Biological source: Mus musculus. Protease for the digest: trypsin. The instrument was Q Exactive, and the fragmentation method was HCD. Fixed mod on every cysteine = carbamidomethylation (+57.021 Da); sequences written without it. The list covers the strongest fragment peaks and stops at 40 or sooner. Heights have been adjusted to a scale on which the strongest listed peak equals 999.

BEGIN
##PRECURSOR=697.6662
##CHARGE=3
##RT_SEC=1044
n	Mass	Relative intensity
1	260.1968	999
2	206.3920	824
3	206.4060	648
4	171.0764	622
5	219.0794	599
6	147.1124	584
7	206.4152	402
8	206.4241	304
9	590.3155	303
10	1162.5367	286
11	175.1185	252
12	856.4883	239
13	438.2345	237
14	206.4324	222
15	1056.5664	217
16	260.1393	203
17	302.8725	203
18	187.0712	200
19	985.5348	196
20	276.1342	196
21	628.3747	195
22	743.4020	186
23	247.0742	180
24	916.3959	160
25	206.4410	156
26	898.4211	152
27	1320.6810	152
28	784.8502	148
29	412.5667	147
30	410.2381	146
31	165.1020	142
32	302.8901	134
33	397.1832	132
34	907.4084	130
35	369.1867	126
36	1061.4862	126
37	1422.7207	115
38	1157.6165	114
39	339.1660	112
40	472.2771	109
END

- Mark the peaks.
  147.1124 → y1
219.0794 → a2
247.0742 → b2
260.1968 → y2
369.1867 → internal-DRP
397.1832 → internal-GTHT
472.2771 → y4
628.3747 → y5
743.4020 → y6
856.4883 → y7
916.3959 → b16²⁺
985.5348 → y8
1056.5664 → y9
1157.6165 → y10
1320.6810 → y11

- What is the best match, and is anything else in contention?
  DMQGTHTYTAELDRPDIK
Confidence: secure, 99%
Also possible: none found

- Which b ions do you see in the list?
  b2 and b16.

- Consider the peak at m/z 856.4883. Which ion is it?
  The m/z 856.4883 peak is y7, meaning the last 7 residues (LDRPDIK), charge 1+.

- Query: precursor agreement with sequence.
  m/z (calc) = 697.6652; error = +1.4 ppm.